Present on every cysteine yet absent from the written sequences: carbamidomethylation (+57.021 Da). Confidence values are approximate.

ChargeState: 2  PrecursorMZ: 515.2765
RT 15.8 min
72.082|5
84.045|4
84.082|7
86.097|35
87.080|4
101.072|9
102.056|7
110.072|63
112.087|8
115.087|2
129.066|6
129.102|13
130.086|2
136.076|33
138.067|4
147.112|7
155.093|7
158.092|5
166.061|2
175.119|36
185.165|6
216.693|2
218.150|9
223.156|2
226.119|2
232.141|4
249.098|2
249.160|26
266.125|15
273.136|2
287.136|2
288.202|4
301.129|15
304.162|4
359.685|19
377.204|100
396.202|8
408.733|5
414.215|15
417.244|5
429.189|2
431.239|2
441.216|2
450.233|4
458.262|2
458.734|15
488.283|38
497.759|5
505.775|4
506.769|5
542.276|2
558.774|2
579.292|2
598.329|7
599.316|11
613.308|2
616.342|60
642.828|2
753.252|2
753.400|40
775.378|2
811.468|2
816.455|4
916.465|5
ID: LYHQALER, probability 99%
Modified residues: none
Chemical formula: C46H72N14O13
Calculated monoisotopic mass: 1028.5403 Da
Precursor error: -1.8 ppm
Matched intensity: 80%
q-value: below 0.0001
Protein: Uncharacterized protein (FRAAL5888, Q0RDF6)
Residues: 70-77
Organism: Frankia alni
Neutral mass: 1028.538 Da
Order taken from the database: none
Peaks accounted for: 377.20 y6²⁺, 110.07 immonium H, 616.34 y5, 753.40 y6, 488.28 y4, 175.12 y1, 86.10 immonium L/I, 136.08 immonium Y, 249.16 a2, 414.22 b3, 458.73 y7²⁺, 301.13 internal-YH, 266.13 internal-HQ, 599.32 y5-NH3, 101.07 immonium Q, 112.09 immonium R-NH3, 396.20 b3-H2O, 598.33 y5-H2O, 102.06 immonium E, 417.24 y3, 506.77 parent-NH3²⁺, 158.09 y1-NH3, 916.47 y7, 84.05 immonium E-H2O, 304.16 y2, 273.14 internal-YH-CO, 613.31 b5, 542.28 b4, 287.14 y2-NH3, 429.19 internal-YHQ

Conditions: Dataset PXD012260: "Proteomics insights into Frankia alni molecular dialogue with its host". The sample was obtained from Frankia alni ACN14a. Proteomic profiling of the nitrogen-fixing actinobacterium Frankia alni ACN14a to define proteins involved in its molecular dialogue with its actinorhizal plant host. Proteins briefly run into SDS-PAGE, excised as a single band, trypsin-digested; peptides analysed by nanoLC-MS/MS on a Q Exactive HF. Sample conditions: strain: ACN14a. Proteolysis: trypsin.